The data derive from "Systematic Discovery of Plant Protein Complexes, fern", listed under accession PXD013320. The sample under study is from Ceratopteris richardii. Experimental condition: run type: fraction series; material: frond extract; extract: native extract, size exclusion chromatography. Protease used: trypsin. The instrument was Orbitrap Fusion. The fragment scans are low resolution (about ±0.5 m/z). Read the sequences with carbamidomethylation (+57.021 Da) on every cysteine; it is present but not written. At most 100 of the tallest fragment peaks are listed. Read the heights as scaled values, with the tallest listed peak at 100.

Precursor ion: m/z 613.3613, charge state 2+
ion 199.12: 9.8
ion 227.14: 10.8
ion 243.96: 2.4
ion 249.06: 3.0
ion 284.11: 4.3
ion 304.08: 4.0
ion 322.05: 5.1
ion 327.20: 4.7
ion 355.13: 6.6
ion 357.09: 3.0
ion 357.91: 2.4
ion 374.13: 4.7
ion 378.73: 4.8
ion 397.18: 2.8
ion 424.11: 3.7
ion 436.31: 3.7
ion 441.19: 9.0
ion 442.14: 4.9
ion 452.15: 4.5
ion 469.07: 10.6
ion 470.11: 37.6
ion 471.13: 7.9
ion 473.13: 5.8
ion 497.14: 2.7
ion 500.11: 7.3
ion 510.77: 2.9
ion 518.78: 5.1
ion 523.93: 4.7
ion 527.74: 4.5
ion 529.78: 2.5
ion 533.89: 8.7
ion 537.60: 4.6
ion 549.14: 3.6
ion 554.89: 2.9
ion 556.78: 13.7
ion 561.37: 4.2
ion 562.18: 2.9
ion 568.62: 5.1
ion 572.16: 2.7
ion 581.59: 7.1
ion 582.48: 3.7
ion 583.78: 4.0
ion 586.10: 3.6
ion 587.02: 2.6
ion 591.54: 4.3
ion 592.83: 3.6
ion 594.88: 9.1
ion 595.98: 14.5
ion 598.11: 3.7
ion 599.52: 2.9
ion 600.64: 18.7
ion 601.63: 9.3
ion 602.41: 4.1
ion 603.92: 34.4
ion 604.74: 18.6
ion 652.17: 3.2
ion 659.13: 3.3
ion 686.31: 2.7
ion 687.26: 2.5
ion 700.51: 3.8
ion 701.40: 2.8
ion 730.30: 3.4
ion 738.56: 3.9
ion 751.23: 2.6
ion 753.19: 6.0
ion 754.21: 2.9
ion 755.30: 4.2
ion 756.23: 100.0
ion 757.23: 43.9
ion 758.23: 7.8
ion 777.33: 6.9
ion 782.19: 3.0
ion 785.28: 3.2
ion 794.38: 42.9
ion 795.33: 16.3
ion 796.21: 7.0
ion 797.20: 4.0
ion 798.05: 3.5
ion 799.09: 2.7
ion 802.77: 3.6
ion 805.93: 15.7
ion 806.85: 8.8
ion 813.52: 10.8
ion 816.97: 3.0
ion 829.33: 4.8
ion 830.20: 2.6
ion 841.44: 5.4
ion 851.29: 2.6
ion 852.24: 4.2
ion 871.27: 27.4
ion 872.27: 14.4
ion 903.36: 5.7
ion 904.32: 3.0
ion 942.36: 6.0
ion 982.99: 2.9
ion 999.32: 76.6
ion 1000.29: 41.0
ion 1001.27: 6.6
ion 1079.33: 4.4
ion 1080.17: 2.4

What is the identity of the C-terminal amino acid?
K, that is, lysine.

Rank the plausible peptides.
1. LLGADPSVVNIK: 0.99

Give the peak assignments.
199.12 [a2]; 227.14 [b2]; 284.11 [b3]; 355.13 [b4]; 374.13 [y3]; 452.15 [b5-H2O]; 470.11 [b5]; 471.13 [b5 M+1]; 473.13 [y4]; 549.14 [b6-H2O]; 556.78 [y11²⁺]; 572.16 [y5]; 603.92 [prec-H2O²⁺]; 659.13 [y6]; 753.19 [b8]; 754.21 [b8 M+1]; 756.23 [y7]; 757.23 [y7 M+1]; 852.24 [b9]; 871.27 [y8]; 872.27 [y8 M+1]; 942.36 [y9]; 999.32 [y10]; 1000.29 [y10 M+1]; 1079.33 [b11]; 1080.17 [b11 M+1]

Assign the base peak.
mz=756.23; ion=y7; description=the last 7 residues (PSVVNIK), charge 1+